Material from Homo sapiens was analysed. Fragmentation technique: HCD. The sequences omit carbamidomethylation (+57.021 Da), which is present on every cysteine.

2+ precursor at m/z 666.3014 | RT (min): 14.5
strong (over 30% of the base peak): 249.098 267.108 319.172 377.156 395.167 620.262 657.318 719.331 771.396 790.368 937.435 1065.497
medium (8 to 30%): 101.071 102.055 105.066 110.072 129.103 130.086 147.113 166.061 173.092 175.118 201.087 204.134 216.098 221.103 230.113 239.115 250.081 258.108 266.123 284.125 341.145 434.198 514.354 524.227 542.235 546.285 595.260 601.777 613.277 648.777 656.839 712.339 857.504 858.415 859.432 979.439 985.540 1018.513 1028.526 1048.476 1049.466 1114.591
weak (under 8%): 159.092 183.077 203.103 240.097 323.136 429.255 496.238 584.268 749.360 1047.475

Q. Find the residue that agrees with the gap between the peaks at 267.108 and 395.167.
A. Subtraction gives 128.059, which matches the residue mass of glutamine (Q) (128.059).

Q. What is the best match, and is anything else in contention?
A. EHQFAVGEDSGR
ID confidence: almost certain

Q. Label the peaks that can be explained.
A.
175.12 y1
319.17 y3
434.20 y4
620.26 y6
719.33 y7
790.37 y8
937.44 y9
1065.50 y10
601.78 y11++
267.11 b2
395.17 b3
542.24 b4
613.28 b5
712.34 b6
1047.48 y10-H2O
1048.48 y10-NH3
249.10 b2-H2O
377.16 b3-H2O
524.23 b4-H2O
595.26 b5-H2O
102.06 a1
239.12 a2
266.12 internal-HQ
101.07 imm. Q
110.07 imm. H

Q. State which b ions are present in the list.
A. b2, b3, b4, b5 and b6.

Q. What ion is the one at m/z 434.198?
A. Peak m/z 434.198 -> y4: the last 4 residues (DSGR), charge 1+.

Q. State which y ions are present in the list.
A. y1, y3, y4, y6, y7, y8, y9, y10 and y11.

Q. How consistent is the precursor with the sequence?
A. Computed m/z 666.3024, giving -1.5 ppm error.